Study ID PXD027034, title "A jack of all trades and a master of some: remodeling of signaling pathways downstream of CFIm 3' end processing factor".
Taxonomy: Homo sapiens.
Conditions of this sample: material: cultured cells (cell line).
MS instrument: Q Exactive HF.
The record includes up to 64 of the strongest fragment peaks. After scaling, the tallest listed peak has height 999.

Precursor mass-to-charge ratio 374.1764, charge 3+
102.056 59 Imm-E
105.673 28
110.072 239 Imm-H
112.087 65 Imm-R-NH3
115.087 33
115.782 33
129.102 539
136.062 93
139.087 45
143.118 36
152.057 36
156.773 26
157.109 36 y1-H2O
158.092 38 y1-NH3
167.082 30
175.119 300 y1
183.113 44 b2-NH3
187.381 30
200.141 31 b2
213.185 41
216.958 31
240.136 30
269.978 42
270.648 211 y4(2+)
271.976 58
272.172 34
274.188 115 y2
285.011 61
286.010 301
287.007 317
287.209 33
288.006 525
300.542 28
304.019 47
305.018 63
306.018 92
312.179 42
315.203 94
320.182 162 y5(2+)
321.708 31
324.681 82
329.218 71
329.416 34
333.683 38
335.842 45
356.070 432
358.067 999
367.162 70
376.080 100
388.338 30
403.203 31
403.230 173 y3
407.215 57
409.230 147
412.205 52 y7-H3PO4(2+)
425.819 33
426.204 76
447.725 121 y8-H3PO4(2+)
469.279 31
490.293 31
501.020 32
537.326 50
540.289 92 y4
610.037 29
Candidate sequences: {"KAS[Phospho]DVHEVR": "confident, 99%"}
Modifications: phosphorylation on S3
Chemical formula: C43H74N15O18P
Theoretical neutral mass: 1119.5074 Da
Precursor mass error: -0.0 ppm
Backbone bonds with an ion: 6 of 8
Organism: Homo sapiens
Precursor neutral mass: 1119.507 Da
Order taken from the database: K1-A2, S3-D4